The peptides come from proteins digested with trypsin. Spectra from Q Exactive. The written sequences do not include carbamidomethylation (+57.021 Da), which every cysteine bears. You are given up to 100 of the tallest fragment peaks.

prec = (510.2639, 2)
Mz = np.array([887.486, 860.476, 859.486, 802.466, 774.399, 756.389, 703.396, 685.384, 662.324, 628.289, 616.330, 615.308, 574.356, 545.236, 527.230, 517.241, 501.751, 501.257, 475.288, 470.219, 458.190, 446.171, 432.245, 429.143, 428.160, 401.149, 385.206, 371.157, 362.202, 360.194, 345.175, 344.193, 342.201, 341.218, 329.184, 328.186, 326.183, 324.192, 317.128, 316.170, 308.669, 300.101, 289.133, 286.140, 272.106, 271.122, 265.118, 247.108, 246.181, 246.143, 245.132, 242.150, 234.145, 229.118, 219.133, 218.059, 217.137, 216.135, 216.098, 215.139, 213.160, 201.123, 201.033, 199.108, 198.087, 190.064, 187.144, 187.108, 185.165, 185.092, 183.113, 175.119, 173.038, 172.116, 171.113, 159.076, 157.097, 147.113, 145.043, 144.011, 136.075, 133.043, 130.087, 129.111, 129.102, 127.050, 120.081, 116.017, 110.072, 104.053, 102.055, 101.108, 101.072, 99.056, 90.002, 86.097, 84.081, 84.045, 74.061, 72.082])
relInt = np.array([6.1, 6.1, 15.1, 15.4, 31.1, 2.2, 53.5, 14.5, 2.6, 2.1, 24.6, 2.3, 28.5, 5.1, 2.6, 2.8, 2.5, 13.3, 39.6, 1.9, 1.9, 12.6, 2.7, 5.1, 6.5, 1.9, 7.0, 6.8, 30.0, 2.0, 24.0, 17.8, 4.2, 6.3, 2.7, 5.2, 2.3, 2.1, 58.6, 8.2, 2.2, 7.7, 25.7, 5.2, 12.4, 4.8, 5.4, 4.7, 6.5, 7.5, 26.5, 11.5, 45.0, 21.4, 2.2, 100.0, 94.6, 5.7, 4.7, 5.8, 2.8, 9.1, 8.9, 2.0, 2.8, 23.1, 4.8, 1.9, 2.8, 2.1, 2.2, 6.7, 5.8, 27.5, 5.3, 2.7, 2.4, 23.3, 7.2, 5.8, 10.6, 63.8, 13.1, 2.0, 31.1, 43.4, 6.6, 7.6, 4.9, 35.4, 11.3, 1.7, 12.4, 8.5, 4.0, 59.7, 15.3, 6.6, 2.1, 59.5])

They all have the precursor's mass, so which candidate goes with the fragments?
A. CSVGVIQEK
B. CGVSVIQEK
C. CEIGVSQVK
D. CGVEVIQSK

Answer: D (CGVEVIQSK). Series b and y, matched ions: 2 for A, 6 for B, 3 for C and 12 for D.

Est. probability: 99%
Annotation:
147.113	y1
234.145	y2
362.202	y3
475.288	y4
574.356	y5
703.396	y6
802.466	y7
859.486	y8
218.059	b2
317.128	b3
446.171	b4
545.236	b5
129.102	y1-H2O
130.087	y1-NH3
216.135	y2-H2O
344.193	y3-H2O
345.175	y3-NH3
685.384	y6-H2O
428.160	b4-H2O
527.230	b5-H2O
133.043	a1
190.064	a2
289.133	a3
517.241	a5
501.257	precursor-H2O 2+
501.751	precursor-NH3 2+
157.097	int. GV
185.165	int. VI-CO
198.087	int. QS-H2O
201.123	int. VE-CO
213.160	int. VI
216.098	int. QS
229.118	int. VE
242.150	int. IQ
286.140	int. GVE
324.192	int. EVI-H2O
328.186	int. VEV
329.184	int. IQS
341.218	int. VIQ
342.201	int. EVI
385.206	int. GVEV
72.082	immonium V
84.045	immonium E-H2O
84.081	immonium K-NH3
86.097	immonium L/I
101.072	immonium Q
101.108	immonium K
102.055	immonium E